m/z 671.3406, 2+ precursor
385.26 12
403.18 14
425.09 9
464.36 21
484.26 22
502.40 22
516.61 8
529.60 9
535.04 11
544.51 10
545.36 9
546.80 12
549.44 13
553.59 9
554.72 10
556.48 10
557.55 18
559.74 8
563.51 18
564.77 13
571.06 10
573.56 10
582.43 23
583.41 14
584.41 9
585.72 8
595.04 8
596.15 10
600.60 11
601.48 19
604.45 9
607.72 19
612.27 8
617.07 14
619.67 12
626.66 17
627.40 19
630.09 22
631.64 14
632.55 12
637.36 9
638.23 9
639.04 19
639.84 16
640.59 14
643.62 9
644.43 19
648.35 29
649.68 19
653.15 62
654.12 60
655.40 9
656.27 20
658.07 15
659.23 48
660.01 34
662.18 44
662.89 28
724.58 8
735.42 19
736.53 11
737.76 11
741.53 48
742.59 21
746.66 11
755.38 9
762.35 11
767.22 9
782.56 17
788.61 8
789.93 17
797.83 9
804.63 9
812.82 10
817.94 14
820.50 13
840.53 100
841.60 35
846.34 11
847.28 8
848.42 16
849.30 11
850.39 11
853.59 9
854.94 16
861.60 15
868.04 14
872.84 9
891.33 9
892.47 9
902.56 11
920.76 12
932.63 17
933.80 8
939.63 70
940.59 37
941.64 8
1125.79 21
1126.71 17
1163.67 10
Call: TDGEVVNYFVAK
Estimated confidence: 99%
Could also be: none in contention
Mods: none
Elemental formula: C61H92N14O20
Calculated mass: 1340.6612 Da
Mass error: +4.0 ppm
Explained intensity: 30%
Backbone bonds with an ion: 6 of 11
Protein: Precursor of the S-layer proteins (slpA, Q183M8)
Protein positions: 631-642
Neutral mass: 1340.667 Da
Order taken from the database: T1-D2, G3-E4, F9-K12
Ions assigned: 385.26 [b4-H2O+], 403.18 [b4+], 464.36 [y4+], 484.26 [b5-H2O+], 502.40 [b5+], 601.48 [b6+], 627.40 [y5+], 662.18 [precursor-H2O++], 741.53 [y6+], 742.59 [y6+ iso1], 840.53 [y7+], 841.60 [y7+ iso1], 939.63 [y8+], 940.59 [y8+ iso1], 1125.79 [y10+], 1126.71 [y10+ iso1]

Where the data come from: Species sampled: Clostridioides difficile 050-P50-2011. Experimental condition: material: cells (cytoplasmic proteome); genotype: wild type; treatment: low iron; dose: 0.2 µM iron; time: exponential growth phase; medium: Clostridium difficile minimal medium (CDMM). Proteins were digested with trypsin. How were the spectra acquired? On LTQ Orbitrap Elite, using CID. Fragment tolerance: 0.5 m/z.